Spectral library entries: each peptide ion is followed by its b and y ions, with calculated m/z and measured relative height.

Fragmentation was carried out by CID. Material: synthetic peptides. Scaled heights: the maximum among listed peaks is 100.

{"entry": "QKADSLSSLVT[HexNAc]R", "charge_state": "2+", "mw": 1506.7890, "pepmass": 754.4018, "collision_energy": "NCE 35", "productMz": [328.198, 443.225, 479.246, 530.257, 578.314, 626.325, 643.341, 667.346, 690.372, 691.398, 730.373, 778.430, 865.463, 930.489, 978.547, 1029.557, 1065.579, 1180.606, 1251.643, 1333.685], "rel_int": [2, 4, 5, 1, 10, 7, 100, 2, 3, 5, 3, 6, 17, 2, 7, 10, 15, 6, 18, 2], "label": ["b3", "b4", "y2", "b5", "y3", "y10²⁺", "b6", "b11²⁺", "y11²⁺", "y4", "b7", "y5", "y6", "b9", "y7", "b10", "y8", "y9", "y10", "b11"]}

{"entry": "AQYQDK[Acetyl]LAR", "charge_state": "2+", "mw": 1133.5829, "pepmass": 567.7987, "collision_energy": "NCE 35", "productMz": [175.119, 200.103, 246.156, 359.240, 363.166, 445.224, 468.251, 480.743, 491.225, 529.346, 532.280, 606.252, 644.373, 772.431, 776.357, 889.441, 935.495, 960.479], "rel_int": [4, 23, 13, 14, 12, 1, 45, 1, 5, 14, 6, 8, 29, 32, 6, 13, 100, 13], "label": ["y1", "b2", "y2", "y3", "b3", "b7²⁺", "y7²⁺", "b8²⁺", "b4", "y4", "y8²⁺", "b5", "y5", "y6", "b6", "b7", "y7", "b8"]}

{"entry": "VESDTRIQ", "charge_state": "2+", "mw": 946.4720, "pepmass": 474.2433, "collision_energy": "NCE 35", "productMz": [147.076, 229.118, 260.160, 316.150, 360.188, 416.262, 424.709, 431.177, 517.309, 532.225, 632.336, 688.326, 719.368, 801.410, 848.411], "rel_int": [3, 40, 5, 4, 2, 5, 3, 4, 9, 1, 6, 5, 100, 11, 3], "label": ["y1", "b2", "y2", "b3", "y6²⁺", "y3", "y7²⁺", "b4", "y4", "b5", "y5", "b6", "y6", "b7", "y7"]}

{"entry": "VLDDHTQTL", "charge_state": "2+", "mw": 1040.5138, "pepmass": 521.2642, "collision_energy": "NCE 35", "productMz": [213.160, 233.150, 328.187, 455.717, 462.256, 471.730, 580.273, 681.320, 714.342, 809.379, 829.369, 910.427, 942.453], "rel_int": [31, 38, 3, 90, 7, 7, 7, 7, 7, 72, 100, 41, 10], "label": ["b2", "y2", "b3", "b8²⁺", "y4", "y8²⁺", "b5", "b6", "y6", "b7", "y7", "b8", "y8"]}

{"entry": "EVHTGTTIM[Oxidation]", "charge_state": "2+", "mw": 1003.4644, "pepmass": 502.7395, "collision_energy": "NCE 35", "productMz": [166.053, 279.137, 313.151, 363.674, 366.177, 380.185, 388.684, 420.217, 438.218, 467.225, 481.233, 524.246, 625.294, 639.302, 726.342, 776.361, 839.426], "rel_int": [76, 26, 1, 1, 6, 8, 3, 11, 5, 5, 24, 2, 9, 7, 15, 6, 100], "label": ["y1", "y2", "b6²⁺", "b7²⁺", "b3", "y3", "y7²⁺", "b8²⁺", "y8²⁺", "b4", "y4", "b5", "b6", "y6", "b7", "y7", "b8"]}

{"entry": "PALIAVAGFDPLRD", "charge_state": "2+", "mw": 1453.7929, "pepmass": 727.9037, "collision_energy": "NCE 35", "productMz": [282.181, 290.146, 395.265, 466.302, 500.283, 565.371, 615.310, 636.408, 661.385, 693.429, 762.378, 819.400, 840.498, 890.437, 955.525, 989.505, 1060.542, 1165.662, 1173.626, 1286.710], "rel_int": [11, 2, 11, 26, 54, 32, 19, 49, 49, 12, 18, 100, 13, 75, 28, 37, 36, 4, 10, 4], "label": ["b3", "y2", "b4", "b5", "y4", "b6", "y5", "b7", "b13²⁺", "b8", "y6", "y7", "b9", "y8", "b10", "y9", "y10", "b12", "y11", "y12"]}

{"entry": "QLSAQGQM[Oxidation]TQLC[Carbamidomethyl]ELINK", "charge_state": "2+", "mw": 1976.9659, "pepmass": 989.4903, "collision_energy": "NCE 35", "productMz": [329.182, 374.240, 400.219, 487.324, 528.278, 585.299, 616.366, 633.315, 697.344, 713.358, 725.855, 776.397, 789.884, 825.403, 860.393, 868.919, 889.481, 925.461, 961.441, 1017.540, 1089.499, 1118.587, 1202.583, 1265.623, 1362.614, 1393.681, 1450.703, 1491.657, 1578.761, 1604.741, 1649.799, 1717.825, 1831.868], "rel_int": [4, 12, 8, 16, 4, 8, 12, 4, 8, 4, 12, 52, 20, 68, 20, 36, 44, 72, 100, 20, 4, 40, 16, 28, 8, 8, 40, 8, 12, 8, 4, 8, 8], "label": ["b3", "y3", "b4", "y4", "b5", "b6", "y5", "y10²⁺", "y11²⁺", "b7", "y12²⁺", "y6", "y13²⁺", "y14²⁺", "b8", "y15²⁺", "y7", "y16²⁺", "b9", "y8", "b10", "y9", "b11", "y10", "b12", "y11", "y12", "b13", "y13", "b14", "y14", "b15", "b16"]}

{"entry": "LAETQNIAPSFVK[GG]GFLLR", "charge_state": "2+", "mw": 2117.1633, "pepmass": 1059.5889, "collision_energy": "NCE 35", "productMz": [401.287, 415.219, 543.277, 548.355, 605.377, 639.372, 657.320, 770.404, 788.454, 841.441, 847.515, 903.007, 946.583, 967.528, 1003.047, 1025.526, 1093.652, 1172.595, 1180.684, 1271.663, 1277.736, 1348.774, 1461.858, 1513.801, 1575.901, 1717.891, 1944.059], "rel_int": [2, 1, 2, 1, 11, 3, 3, 9, 1, 10, 11, 3, 5, 3, 6, 1, 4, 1, 3, 3, 100, 72, 8, 4, 9, 1, 2], "label": ["y3", "b4", "b5", "y4", "y5", "y10²⁺", "b6", "b7", "y13²⁺", "b8", "y6", "y15²⁺", "y7", "y16²⁺", "y17²⁺", "b10", "y8", "b11", "y9", "b12", "y10", "y11", "y12", "b13", "y13", "b15", "b17"]}

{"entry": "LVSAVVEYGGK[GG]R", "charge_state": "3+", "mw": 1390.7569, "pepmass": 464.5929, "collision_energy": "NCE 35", "productMz": [213.160, 347.685, 412.206, 417.257, 474.278, 511.275, 531.300, 546.793, 590.309, 639.844, 694.363], "rel_int": [10, 5, 1, 1, 2, 4, 3, 3, 100, 4, 2], "label": ["b2", "y5²⁺", "y6²⁺", "y2", "y3", "y8²⁺", "y4", "y9²⁺", "y10²⁺", "y11²⁺", "y5"]}